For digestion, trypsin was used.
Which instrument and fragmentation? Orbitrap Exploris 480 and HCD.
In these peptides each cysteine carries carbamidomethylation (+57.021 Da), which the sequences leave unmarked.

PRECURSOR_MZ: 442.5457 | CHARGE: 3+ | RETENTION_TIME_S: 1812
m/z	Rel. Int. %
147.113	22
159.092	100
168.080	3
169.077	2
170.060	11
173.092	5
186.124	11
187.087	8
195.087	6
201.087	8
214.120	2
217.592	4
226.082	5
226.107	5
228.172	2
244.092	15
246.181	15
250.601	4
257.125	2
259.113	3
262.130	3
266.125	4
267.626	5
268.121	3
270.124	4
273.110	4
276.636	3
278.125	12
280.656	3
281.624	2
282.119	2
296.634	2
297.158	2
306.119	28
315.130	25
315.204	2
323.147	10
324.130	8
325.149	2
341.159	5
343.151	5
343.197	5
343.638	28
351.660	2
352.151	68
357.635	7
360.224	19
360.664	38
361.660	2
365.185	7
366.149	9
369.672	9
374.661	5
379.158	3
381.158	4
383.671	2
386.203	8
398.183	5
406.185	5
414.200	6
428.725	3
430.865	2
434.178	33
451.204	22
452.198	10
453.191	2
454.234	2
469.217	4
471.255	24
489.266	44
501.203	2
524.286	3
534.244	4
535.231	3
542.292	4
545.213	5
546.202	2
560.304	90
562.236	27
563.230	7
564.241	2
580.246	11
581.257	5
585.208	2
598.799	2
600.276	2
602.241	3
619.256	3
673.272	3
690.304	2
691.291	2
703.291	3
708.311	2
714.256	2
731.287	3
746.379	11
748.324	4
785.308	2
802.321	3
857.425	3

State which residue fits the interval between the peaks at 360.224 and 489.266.
The residue matching the gap of 129.042 is glutamate (E), residue mass 129.043.

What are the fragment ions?
immonium W at 159.092, y5 at 560.304, y4 at 489.266, b4-H2O at 434.178, b3-H2O at 306.119, b5-H2O at 562.236, internal-AEN at 315.130, y4-H2O at 471.255, internal-GHQQ at 451.204, y1 at 147.113, y3 at 360.224, y2 at 246.181, internal-EN at 244.092, b5 at 580.246, internal-NV-CO at 186.124, y6 at 746.379, internal-GHQ at 323.147, b3 at 324.130, internal-AE at 201.087, y6-NH3(2+) at 365.185, internal-AENV at 414.200, internal-GH at 195.087, internal-EN-H2O at 226.082, b10-H2O(2+) at 581.257, b6-H2O(2+) at 374.661, internal-AE-CO at 173.092, y3-NH3 at 343.197, b6-H2O at 748.324, y5-H2O at 542.292, internal-HQ at 266.125, b4-H2O(2+) at 217.592, y5(2+) at 280.656, y7-NH3 at 857.425, y7-H2O(2+) at 428.725, y2-H2O at 228.172, b5-H2O(2+) at 281.624, internal-QQ at 257.125, y10(2+) at 598.799, b6(2+) at 383.671, internal-NV at 214.120

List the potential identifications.
EGHQQWAENVK - high